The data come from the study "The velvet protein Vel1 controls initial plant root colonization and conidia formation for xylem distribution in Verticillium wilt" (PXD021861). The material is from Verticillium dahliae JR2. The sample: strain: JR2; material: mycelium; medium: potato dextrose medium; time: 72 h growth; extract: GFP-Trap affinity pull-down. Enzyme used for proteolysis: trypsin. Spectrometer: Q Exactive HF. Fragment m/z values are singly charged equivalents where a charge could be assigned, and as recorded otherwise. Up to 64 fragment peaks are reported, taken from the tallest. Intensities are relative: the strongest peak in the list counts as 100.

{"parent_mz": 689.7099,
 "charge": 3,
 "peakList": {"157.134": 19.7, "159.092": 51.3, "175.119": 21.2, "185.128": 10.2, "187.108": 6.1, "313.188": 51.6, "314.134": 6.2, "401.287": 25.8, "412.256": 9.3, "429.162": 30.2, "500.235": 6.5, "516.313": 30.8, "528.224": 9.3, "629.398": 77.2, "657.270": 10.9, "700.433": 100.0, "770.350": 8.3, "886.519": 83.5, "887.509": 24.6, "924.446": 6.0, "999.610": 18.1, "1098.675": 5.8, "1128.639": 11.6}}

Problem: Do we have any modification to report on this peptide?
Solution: The answer is no.

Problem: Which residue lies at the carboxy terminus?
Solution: R (arginine).

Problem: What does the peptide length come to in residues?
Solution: 18 amino acid residues.

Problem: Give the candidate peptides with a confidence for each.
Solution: ALQVPSEDVELWAIDIIR
Assignment confidence: confident

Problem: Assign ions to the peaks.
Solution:
ion	m/z
a2	157.134
W immonium	159.092
y1	175.119
b2	185.128
b3	313.188
internal-PSE	314.134
y3	401.287
b4	412.256
internal-PSED	429.162
y4	516.313
y5	629.398
internal-PSEDVE	657.270
y6	700.433
y7	886.519
y8	999.610
y9	1128.639